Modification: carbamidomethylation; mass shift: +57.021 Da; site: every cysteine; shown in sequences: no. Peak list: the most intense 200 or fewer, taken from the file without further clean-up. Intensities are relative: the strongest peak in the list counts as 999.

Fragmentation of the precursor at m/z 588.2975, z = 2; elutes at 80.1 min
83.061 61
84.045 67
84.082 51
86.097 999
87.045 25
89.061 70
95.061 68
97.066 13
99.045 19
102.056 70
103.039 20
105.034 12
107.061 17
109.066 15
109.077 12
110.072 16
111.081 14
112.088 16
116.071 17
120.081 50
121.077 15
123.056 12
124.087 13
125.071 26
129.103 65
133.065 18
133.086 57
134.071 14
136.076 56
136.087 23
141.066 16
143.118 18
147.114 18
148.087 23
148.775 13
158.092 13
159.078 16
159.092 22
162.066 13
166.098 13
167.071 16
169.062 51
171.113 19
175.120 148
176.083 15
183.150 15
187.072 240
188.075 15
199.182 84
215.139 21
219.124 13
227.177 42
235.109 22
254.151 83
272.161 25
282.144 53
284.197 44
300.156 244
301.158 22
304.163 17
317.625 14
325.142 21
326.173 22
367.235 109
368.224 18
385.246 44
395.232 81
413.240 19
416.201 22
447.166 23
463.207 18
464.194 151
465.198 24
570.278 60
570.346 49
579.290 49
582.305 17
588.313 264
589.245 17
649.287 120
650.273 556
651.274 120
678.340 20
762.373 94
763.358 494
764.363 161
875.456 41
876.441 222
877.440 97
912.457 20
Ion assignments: 84.045 imm E-H2O; 86.097 imm L/I; 102.056 a1; 112.088 imm R-NH3; 143.118 int GL-CO; 158.092 y1-NH3; 159.078 a2; 159.092 imm W; 169.062 b2-H2O; 171.113 int GL; 175.120 y1; 187.072 b2; 188.075 b2 iso1; 199.182 int LL-CO; 227.177 int LL; 272.161 a3; 282.144 b3-H2O; 284.197 int GLL; 300.156 b3; 301.158 b3 iso1; 304.163 y2; 385.246 a4; 395.232 b4-H2O; 413.240 b4; 447.166 y3-NH3; 464.194 y3; 465.198 y3 iso1; 579.290 prec-H2O 2+; 589.245 int LWCQ(+0.98); 650.273 y4; 651.274 y4 iso1; 763.358 y5; 764.363 y5 iso1; 876.441 y6; 877.440 y6 iso1
Best match: EGLLLWCQ(+0.98)R
Match probability: 0.99
Chemical formula: C52H82N14O15S | Backbone bonds with an ion: 7 of 8 | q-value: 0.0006 | Observed mass: 1174.580 Da | Order not fixed by the main ion series: E1-G2

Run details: Species in the dataset: Homo sapiens and Mus musculus. Sample conditions: material: cortex; genotype: wild type; treatment: immunoprecipitation with anti-CUL3; time: adult; extract: immunoprecipitate. Cleavage enzyme: trypsin. Fragmentation was carried out by HCD, with Q Exactive as the instrument.